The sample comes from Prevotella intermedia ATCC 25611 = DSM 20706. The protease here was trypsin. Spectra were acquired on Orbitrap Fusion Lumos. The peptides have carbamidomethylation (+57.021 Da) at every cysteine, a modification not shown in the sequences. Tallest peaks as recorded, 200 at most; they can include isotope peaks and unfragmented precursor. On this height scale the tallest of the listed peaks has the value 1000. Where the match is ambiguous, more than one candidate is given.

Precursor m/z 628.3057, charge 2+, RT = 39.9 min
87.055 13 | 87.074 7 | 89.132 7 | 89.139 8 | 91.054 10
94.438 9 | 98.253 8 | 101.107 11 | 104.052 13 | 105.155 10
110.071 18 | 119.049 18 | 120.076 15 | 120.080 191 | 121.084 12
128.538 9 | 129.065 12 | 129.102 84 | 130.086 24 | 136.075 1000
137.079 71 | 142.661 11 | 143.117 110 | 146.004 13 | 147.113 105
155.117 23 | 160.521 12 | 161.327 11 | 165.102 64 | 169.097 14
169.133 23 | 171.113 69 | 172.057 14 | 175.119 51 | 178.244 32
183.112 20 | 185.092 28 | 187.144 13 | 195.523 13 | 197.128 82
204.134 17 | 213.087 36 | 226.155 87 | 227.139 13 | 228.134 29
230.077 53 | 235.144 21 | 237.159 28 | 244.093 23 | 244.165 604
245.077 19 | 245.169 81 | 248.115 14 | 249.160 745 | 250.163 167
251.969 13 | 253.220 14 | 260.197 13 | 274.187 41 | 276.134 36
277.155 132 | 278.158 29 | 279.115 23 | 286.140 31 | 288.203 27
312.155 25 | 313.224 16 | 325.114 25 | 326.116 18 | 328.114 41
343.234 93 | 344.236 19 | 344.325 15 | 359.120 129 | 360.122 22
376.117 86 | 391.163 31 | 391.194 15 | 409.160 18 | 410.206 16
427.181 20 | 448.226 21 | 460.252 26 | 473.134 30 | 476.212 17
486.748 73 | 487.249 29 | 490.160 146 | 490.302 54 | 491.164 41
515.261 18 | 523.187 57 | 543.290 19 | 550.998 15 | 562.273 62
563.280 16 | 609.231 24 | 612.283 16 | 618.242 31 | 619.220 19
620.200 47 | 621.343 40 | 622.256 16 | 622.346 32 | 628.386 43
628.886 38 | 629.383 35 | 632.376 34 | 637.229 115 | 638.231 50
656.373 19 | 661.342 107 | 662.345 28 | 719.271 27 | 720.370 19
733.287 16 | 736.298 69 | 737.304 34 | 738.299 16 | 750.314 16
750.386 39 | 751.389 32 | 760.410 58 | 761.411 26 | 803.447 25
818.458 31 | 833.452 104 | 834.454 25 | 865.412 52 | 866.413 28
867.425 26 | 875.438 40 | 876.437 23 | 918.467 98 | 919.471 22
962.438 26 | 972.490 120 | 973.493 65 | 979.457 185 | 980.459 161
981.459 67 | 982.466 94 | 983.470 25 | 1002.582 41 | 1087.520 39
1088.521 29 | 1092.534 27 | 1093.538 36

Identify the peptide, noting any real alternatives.
YLNDEMFVPK
Assignment confidence: confident
Runners-up: none in contention

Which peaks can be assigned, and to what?
ion	m/z
immonium Y	136.08
a2	249.16
y2	244.17
immonium F	120.08
y8	979.46
a2 M+1	250.16
y8 M+1	980.46
internal NDEM	490.16
b2	277.16
internal NDE	359.12
y1	147.11
y3	343.23
y2-H2O	226.16
internal DEM	376.12
y1-H2O	129.10
internal VP	197.13
y2 M+1	245.17
immonium Y M+1	137.08
y8 M+2	981.46
internal DEMF	523.19
y4	490.30
internal ND	230.08
y7	865.41
internal NDEM M+1	491.16
y5	621.34
y6	750.39
y9 M+1	1093.54
y5 M+1	622.35
y6 M+1	751.39
b5-NH3	618.24
internal LN	228.13
b2 M+1	278.16
y7 M+1	866.41
y9	1092.53
y1-NH3	130.09
internal MF	279.12
internal VP-CO	169.13
internal NDE M+1	360.12
y3 M+1	344.24
internal DE	245.08
b3	391.19
immonium M	104.05
y2-NH3	227.14
immonium N	87.06
immonium F M+1	121.08
immonium K	101.11

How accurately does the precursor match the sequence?
Referenced to the computed m/z of 628.3050, the error is +1.1 ppm.

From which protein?
YfhO family protein (CTM58_01005, A0A2M8TS86), residues 549 to 558 (not unique: other genes encoding it, 13).

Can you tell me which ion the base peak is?
The ion at m/z 136.075 is immonium Y, corresponding to the immonium ion of tyrosine.

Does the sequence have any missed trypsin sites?
No missed cleavages.